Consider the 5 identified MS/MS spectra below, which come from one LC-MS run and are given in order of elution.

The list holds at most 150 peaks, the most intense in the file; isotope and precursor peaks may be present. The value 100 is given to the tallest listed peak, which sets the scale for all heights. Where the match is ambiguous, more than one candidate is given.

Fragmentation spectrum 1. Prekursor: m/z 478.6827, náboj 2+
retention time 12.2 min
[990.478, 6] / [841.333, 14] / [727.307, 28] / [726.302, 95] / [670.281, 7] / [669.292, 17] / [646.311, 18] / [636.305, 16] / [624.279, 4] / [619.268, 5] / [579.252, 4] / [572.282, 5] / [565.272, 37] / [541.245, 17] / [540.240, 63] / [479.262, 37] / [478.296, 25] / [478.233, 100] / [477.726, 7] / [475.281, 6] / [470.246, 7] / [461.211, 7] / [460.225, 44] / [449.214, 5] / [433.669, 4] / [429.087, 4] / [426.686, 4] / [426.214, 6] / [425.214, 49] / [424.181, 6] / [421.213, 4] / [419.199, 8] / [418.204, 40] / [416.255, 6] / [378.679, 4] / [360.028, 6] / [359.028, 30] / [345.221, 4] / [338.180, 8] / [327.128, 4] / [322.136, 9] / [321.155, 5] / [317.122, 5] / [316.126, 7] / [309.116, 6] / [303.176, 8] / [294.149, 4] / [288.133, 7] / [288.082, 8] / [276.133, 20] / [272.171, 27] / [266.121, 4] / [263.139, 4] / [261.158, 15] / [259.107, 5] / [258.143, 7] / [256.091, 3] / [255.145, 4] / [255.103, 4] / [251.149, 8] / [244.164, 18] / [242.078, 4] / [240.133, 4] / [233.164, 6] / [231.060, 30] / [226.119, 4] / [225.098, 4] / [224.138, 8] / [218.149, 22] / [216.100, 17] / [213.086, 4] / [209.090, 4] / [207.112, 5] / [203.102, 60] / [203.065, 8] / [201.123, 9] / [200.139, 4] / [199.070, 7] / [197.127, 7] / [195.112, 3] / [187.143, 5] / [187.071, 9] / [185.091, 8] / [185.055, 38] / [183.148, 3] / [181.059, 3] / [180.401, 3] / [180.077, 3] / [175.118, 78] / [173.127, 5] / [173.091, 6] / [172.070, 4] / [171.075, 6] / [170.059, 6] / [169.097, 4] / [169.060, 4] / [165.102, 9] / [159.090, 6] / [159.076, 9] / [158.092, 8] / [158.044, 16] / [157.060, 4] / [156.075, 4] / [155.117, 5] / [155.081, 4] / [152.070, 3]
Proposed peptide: N[Deamidated]DGEDSYR (near certain, 99%)
Modifications: deamidation on N1 | Elemental formula: C37H53N11O19 | Precursor error: -1.1 ppm | Share of listed intensity explained: 31%
Peak assignments: [(158.09, "y1-NH3"), (175.12, "y1"), (203.07, "a2"), (231.06, "b2"), (288.08, "b3"), (321.16, "y2-NH3"), (338.18, "y2"), (425.21, "y3"), (426.21, "y3 iso1"), (540.24, "y4"), (541.25, "y4 iso1"), (669.29, "y5"), (726.30, "y6"), (727.31, "y6 iso1"), (841.33, "y7")]

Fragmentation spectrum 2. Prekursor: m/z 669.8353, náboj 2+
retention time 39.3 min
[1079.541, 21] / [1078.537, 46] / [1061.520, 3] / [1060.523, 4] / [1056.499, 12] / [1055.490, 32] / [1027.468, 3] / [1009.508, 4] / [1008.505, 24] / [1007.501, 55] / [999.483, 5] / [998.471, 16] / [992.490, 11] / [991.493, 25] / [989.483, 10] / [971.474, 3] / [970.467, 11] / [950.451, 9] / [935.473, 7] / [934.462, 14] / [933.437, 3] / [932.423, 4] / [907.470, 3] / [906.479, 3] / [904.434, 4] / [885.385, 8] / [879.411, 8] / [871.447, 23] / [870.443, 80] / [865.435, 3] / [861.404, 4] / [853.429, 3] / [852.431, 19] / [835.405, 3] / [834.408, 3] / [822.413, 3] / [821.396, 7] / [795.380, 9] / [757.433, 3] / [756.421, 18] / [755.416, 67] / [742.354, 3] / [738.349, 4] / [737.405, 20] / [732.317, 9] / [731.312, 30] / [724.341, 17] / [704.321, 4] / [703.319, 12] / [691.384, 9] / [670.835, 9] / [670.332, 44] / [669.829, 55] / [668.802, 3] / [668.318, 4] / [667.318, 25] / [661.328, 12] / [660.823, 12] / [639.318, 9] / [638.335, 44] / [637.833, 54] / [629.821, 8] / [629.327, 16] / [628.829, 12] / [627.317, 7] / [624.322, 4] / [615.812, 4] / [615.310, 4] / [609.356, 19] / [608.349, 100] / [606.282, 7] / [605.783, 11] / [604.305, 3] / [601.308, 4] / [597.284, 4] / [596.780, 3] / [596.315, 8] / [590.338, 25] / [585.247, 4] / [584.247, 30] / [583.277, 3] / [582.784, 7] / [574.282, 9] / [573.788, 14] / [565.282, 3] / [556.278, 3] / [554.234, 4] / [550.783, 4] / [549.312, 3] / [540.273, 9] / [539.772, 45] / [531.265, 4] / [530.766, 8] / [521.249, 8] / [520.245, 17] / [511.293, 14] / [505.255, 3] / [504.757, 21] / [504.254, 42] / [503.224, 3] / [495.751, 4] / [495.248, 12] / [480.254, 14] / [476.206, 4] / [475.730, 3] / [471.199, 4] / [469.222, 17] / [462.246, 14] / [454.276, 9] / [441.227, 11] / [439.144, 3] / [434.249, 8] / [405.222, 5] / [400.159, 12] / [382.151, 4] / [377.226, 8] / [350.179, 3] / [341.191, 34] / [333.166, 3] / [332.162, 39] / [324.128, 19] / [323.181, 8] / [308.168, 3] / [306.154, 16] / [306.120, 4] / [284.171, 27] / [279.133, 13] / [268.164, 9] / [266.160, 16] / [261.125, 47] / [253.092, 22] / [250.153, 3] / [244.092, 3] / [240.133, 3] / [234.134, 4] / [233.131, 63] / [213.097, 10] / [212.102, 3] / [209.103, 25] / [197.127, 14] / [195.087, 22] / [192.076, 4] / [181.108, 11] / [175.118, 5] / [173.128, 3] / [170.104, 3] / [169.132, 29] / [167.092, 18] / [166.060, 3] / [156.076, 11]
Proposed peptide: M[Oxidation]IAHDFPGIGHK (near certain, 99%)
Modifications: oxidation on M1 | Elemental formula: C60H91N17O16S | Precursor error: +0.8 ppm | Share of listed intensity explained: 77%
Peak assignments: [(167.09, "GH-CO internal"), (181.11, "AH-CO internal"), (195.09, "GH internal"), (197.13, "b2-CH4SO"), (209.10, "AH internal"), (233.13, "a2"), (234.13, "a2 iso1"), (253.09, "HD internal"), (261.13, "b2"), (266.16, "y2-H2O"), (268.16, "b3-CH4SO"), (284.17, "y2"), (308.17, "IGH internal"), (323.18, "y3-H2O"), (324.13, "AHD internal"), (332.16, "b3"), (333.17, "b3 iso1"), (341.19, "y3"), (400.16, "HDF internal"), (405.22, "b4-CH4SO"), (441.23, "a4"), (454.28, "y4"), (462.25, "PGIGH internal"), (469.22, "b4"), (471.20, "AHDF internal"), (495.25, "y9-H2O++"), (495.75, "y9-H2O++ iso1"), (504.25, "y9++"), (504.76, "y9++ iso1"), (505.26, "y9++ iso2"), (511.29, "y5"), (520.25, "b5-CH4SO"), (521.25, "b5-CH4SO iso1"), (530.77, "y10-H2O++"), (531.27, "y10-H2O++ iso1"), (539.77, "y10++"), (540.27, "y10++ iso1"), (584.25, "b5"), (585.25, "b5 iso1"), (596.32, "y11++"), (596.78, "b11++"), (597.28, "b11++ iso1"), (608.35, "y6"), (609.36, "y6 iso1"), (637.83, "p-CH4SO++"), (638.34, "p-CH4SO++ iso1"), (660.82, "p-H2O++"), (661.33, "p-H2O++ iso1"), (667.32, "b6-CH4SO"), (668.32, "b6-CH4SO iso1"), (669.83, "p++"), (670.33, "p++ iso1"), (670.84, "p++ iso2"), (703.32, "a6"), (704.32, "a6 iso1"), (731.31, "b6"), (732.32, "b6 iso1"), (755.42, "y7"), (756.42, "y7 iso1"), (821.40, "b8-CH4SO"), (852.43, "y8-H2O"), (853.43, "y8-H2O iso1"), (870.44, "y8"), (871.45, "y8 iso1"), (885.39, "b8"), (989.48, "y9-H2O"), (991.49, "b10-CH4SO"), (992.49, "b10-CH4SO iso1"), (998.47, "b9"), (1007.50, "y9"), (1008.51, "y9 iso1"), (1009.51, "y9 iso2"), (1055.49, "b10"), (1056.50, "b10 iso1"), (1060.52, "y10-H2O"), (1061.52, "y10-H2O iso1"), (1078.54, "y10"), (1079.54, "y10 iso1")]

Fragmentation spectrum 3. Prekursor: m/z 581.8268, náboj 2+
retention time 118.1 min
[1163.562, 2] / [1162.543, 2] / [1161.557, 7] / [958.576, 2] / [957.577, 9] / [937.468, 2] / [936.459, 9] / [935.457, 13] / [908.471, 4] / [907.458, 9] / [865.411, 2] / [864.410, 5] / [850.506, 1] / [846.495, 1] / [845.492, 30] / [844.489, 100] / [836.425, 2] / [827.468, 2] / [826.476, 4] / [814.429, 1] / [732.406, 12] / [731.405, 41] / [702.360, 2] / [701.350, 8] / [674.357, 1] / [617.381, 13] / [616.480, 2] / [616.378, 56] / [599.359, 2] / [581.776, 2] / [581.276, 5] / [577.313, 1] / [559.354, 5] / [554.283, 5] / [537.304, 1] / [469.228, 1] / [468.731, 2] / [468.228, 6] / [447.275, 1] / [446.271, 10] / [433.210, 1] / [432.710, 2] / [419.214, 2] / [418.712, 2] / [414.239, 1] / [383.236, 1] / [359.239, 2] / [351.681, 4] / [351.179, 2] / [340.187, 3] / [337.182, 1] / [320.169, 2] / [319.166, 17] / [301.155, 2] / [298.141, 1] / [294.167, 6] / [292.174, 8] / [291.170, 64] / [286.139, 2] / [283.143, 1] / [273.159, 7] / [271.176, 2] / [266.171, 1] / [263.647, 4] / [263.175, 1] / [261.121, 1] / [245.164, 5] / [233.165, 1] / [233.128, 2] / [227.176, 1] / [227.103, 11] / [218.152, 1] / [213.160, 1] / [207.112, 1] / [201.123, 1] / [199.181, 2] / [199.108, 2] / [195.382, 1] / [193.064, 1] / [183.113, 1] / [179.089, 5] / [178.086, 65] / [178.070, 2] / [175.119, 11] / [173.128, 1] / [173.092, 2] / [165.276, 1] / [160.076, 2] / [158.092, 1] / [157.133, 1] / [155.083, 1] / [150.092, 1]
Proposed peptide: [Acetyl]-YILDGISALR (near certain, 99%)
Modifications: acetylation on the N-terminus | Elemental formula: C53H87N13O16 | Precursor error: -0.3 ppm | Share of listed intensity explained: 74%
Peak assignments: [(158.09, "y1-NH3"), (173.13, "IS-CO internal"), (175.12, "y1"), (178.09, "a1"), (179.09, "a1 iso1"), (183.11, "IS-H2O internal"), (199.18, "IL-CO internal"), (201.12, "IS internal"), (227.18, "IL internal"), (271.18, "y2-NH3"), (286.14, "LDG internal"), (291.17, "a2"), (292.17, "a2 iso1"), (301.16, "b2-H2O"), (319.17, "b2"), (320.17, "b2 iso1"), (359.24, "y3"), (414.24, "b3-H2O"), (446.27, "y4"), (447.28, "y4 iso1"), (559.35, "y5"), (599.36, "y6-NH3"), (616.38, "y6"), (617.38, "y6 iso1"), (731.41, "y7"), (732.41, "y7 iso1"), (826.48, "y8-H2O"), (827.47, "y8-NH3"), (844.49, "y8"), (845.49, "y8 iso1"), (846.50, "y8 iso2"), (957.58, "y9"), (958.58, "y9 iso1")]

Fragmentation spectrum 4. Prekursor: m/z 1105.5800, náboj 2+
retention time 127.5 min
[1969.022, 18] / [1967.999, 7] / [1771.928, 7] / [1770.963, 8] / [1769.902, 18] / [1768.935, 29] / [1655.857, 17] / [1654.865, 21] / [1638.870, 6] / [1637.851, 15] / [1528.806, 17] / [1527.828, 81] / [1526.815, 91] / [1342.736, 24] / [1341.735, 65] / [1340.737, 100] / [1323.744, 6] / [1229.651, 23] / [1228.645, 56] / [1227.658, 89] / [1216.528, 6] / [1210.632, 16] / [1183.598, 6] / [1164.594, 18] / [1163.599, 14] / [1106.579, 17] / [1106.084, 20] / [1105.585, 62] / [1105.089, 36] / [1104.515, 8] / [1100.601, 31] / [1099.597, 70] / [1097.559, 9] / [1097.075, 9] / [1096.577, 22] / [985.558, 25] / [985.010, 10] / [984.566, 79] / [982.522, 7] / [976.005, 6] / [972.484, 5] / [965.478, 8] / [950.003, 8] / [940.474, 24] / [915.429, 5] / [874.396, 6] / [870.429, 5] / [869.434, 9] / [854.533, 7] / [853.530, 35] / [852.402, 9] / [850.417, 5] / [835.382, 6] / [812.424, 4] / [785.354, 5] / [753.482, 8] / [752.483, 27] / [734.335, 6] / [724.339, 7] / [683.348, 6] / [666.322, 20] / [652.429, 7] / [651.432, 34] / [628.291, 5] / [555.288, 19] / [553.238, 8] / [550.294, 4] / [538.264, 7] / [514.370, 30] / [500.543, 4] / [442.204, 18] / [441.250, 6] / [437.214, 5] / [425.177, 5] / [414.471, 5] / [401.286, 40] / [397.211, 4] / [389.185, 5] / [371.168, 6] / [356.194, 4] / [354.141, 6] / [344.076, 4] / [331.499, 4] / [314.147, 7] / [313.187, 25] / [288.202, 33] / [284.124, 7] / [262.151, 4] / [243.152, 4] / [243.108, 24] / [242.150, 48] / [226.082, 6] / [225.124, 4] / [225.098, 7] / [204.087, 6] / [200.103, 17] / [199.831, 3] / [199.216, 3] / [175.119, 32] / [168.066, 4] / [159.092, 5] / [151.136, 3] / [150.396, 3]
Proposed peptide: LQAQNQWLQDMTTHLILR selected as M+1 (very likely, 90%)
Modifications: none | Elemental formula: C97H157N29O28S | Share of listed intensity explained: 77%
Peak assignments: [(159.09, "W immonium"), (175.12, "y1"), (200.10, "QA internal"), (225.12, "b2-NH3"), (242.15, "b2"), (243.11, "QN internal"), (243.15, "b2 iso1"), (288.20, "y2"), (313.19, "b3"), (314.15, "AQN internal"), (371.17, "QNQ internal"), (401.29, "y3"), (441.25, "b4"), (442.20, "QAQN internal"), (514.37, "y4"), (538.26, "b5-NH3"), (550.29, "y9++"), (555.29, "b5"), (651.43, "y5"), (652.43, "y5 iso1"), (666.32, "b6-NH3"), (683.35, "b6"), (752.48, "y6"), (753.48, "y6 iso1"), (852.40, "b7-NH3"), (853.53, "y7"), (854.53, "y7 iso1"), (869.43, "b7"), (940.47, "y15-NH3++"), (965.48, "b8-NH3"), (976.01, "y16-NH3++"), (982.52, "b8"), (984.57, "y8"), (1096.58, "p-NH3++"), (1097.08, "p-NH3++ iso1"), (1099.60, "y9"), (1100.60, "y9 iso1"), (1105.09, "p++"), (1105.59, "p++ iso1"), (1106.08, "p++ iso2"), (1106.58, "p++ iso3"), (1210.63, "y10-NH3"), (1227.66, "y10"), (1340.74, "y11"), (1341.74, "y11 iso1"), (1342.74, "y11 iso2"), (1526.82, "y12"), (1527.83, "y12 iso1"), (1637.85, "y13-NH3"), (1654.87, "y13"), (1655.86, "y13 iso1"), (1768.94, "y14"), (1968.00, "y16")]

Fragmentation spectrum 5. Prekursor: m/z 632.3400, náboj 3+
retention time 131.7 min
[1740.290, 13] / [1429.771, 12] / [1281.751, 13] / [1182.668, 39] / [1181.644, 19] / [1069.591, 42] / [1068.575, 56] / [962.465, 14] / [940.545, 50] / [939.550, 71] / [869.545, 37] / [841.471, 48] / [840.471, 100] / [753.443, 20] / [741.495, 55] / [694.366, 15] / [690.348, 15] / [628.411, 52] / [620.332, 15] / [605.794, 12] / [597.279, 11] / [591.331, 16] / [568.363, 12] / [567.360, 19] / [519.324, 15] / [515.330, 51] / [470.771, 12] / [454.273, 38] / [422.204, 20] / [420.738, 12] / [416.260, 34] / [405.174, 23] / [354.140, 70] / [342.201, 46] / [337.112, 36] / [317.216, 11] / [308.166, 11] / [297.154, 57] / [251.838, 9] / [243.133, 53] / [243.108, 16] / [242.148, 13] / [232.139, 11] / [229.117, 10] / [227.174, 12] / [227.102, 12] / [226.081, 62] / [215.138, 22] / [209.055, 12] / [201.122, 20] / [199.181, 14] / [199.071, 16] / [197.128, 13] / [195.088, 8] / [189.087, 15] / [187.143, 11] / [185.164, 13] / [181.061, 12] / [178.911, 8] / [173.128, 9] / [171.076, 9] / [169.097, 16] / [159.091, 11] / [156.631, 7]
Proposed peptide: ENQLEVLEVSWLHGLK selected as M+1 (very likely, 90%)
Modifications: none | Elemental formula: C86H136N22O26 | Share of listed intensity explained: 41%
Peak assignments: [(159.09, "W immonium"), (226.08, "b2-H2O"), (317.22, "y3"), (342.20, "LEV internal"), (354.14, "b3-H2O"), (420.74, "y7++"), (454.27, "y4"), (567.36, "y5"), (568.36, "y5 iso1"), (591.33, "y10++"), (753.44, "y6"), (840.47, "y7"), (841.47, "y7 iso1"), (939.55, "y8"), (940.55, "y8 iso1"), (1068.58, "y9"), (1181.64, "y10")]

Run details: The sample comes from Homo sapiens. Sample conditions: material: monocyte culture supernatant (secretome); method: SDS-PAGE in-gel digest, nanoLC-MS/MS Q Exactive HCD, label-free. The digest was prepared with trypsin. Fragmentation | HCD.